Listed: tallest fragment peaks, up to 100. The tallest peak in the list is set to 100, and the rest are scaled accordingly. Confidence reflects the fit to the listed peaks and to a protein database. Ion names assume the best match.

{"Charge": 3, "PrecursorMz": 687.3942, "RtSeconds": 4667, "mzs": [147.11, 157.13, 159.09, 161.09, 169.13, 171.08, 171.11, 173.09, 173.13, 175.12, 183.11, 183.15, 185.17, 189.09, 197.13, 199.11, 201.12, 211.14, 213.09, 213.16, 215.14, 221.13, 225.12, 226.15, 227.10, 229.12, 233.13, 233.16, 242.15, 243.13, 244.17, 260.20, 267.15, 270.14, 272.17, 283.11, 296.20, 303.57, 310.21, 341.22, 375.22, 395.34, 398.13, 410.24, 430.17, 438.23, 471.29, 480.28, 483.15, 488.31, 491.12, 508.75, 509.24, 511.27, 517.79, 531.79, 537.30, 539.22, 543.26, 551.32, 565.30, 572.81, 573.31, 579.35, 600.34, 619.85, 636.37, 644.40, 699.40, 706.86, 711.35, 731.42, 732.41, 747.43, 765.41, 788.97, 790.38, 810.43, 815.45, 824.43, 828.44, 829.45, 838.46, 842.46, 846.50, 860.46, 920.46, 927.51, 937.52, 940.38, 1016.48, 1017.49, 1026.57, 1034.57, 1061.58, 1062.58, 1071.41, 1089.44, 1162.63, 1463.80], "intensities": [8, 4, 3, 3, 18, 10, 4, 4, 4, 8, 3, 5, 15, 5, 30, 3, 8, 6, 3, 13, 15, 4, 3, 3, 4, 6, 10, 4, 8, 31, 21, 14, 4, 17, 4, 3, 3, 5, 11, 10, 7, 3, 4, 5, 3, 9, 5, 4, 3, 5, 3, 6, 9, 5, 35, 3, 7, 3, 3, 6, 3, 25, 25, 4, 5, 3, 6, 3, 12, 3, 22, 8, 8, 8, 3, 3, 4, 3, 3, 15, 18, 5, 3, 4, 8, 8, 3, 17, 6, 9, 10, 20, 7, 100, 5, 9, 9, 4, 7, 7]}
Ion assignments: y1 +K 147.11, y2 +P 244.17, y4 +NL 471.29, y5 +E 600.34, y6 +V 699.40, y7 +E 828.44, y8 +V 927.51, y9 +V 1026.57, y14 1463.80, y14 2+ 732.41, b2 +ST 189.09, b9 838.46, b11 +PV 1034.57, y2-H2O 226.15, y7-H2O 810.43, b2-H2O 171.08, b3-H2O 270.14, b6-H2O 579.35, a2 161.09, int(VPV) 296.20, int(PVI) 310.21, int(PSGPV) 438.23, int(PSGPVV) 537.30, int(PVIPSG) 551.32
Sequence: STVPVIPSGPVVVEVENLPK
Estimated probability: 0.99
Modifications: none
Molecular formula: C94H158N22O29
Monoisotopic mass: 2059.1565 Da
Mass error: +2.1 ppm
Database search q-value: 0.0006
Source protein: Band 4.1-like protein 5 (EPB41L5, Q58CU2)
Location: 413-432
Protein's organism: Bos taurus
Precursor neutral mass: 2059.161 Da
Order taken from the database: S1-T2, V3-I6, P7-G9, P10-V11, N17-L18

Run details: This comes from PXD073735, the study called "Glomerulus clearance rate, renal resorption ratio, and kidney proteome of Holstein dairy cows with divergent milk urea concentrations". The origin of the sample is Bos taurus. Digestion was done with trypsin. Instrument of acquisition: Q Exactive HF.